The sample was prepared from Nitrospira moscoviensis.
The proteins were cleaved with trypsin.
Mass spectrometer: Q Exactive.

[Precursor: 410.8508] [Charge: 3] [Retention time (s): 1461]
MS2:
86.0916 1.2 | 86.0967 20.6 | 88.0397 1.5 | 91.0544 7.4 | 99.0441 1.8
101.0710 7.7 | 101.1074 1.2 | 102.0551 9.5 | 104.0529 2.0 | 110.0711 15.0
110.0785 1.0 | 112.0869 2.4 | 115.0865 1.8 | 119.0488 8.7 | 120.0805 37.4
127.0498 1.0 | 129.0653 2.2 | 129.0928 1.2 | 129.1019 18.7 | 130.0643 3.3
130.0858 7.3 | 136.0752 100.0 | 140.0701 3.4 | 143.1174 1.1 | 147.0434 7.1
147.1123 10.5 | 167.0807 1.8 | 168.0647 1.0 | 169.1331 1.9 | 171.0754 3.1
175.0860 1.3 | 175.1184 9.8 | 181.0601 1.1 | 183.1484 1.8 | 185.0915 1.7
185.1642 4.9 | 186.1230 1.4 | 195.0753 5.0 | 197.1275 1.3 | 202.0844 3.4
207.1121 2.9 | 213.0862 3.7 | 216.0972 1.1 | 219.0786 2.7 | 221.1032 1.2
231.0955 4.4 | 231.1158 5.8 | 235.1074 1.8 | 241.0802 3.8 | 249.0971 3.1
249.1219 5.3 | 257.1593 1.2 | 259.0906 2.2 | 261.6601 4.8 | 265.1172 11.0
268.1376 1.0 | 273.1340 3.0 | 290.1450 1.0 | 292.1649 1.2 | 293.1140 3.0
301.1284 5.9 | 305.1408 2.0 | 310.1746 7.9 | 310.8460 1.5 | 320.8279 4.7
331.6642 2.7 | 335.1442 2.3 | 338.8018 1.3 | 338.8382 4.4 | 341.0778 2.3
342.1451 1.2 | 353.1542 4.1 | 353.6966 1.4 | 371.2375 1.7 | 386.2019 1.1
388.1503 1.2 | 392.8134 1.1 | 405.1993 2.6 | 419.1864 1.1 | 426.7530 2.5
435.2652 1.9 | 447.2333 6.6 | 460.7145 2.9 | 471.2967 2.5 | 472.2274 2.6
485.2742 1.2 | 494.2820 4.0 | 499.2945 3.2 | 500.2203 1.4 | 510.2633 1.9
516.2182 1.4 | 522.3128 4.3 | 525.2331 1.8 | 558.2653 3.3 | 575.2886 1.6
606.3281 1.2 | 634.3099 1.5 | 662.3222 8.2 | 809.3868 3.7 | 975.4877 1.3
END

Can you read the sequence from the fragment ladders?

The 3+ precursor ion, m/z 410.8508, has neutral mass 1229.531 Da.

y series, read from the C-terminus, beginning at water plus a proton (19.018):
y1 147.1123: +128.0945 = K
y2 310.1746: +163.0623 = Y
y3 447.2333: +137.0587 = H
y4 575.2886: +128.0553 = Q
y5 662.3222: +87.0336 = S
y6 809.3868: +147.0646 = F
Gap between the last y ion and the whole peptide (MH+): 421.15 = residues left unassigned

Combined: [gap 421.15]FSQHYK. These steps give only the mass of each gap.

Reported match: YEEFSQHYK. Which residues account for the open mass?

YEE accounts for the 421.15 gap (calc. 421.149).
Peptide mass: 1229.535 Da (calculated).

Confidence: 0.99
Ion assignments: Q immonium 101.07, K immonium 101.11, E immonium 102.06, H immonium 110.07, F immonium 120.08, y1-H2O 129.10, y1-NH3 130.09, Y immonium 136.08, y1 147.11, internal FS-CO 207.11, internal SQ 216.10, internal EE-CO 231.10, internal FS 235.11, internal EE-H2O 241.08, internal EE 259.09, a2 265.12, internal HY-CO 273.13, y2-H2O 292.16, b2 293.11, internal HY 301.13, y2 310.17, y5²⁺ 331.66, internal SQH-H2O 335.14, internal SQH 353.15, y6²⁺ 405.20, y3 447.23, y7-H2O²⁺ 460.71, internal FSQH 500.22, internal SQHY 516.22, y8-H2O²⁺ 525.23, y4-NH3 558.27, y4 575.29, y5 662.32, y6 809.39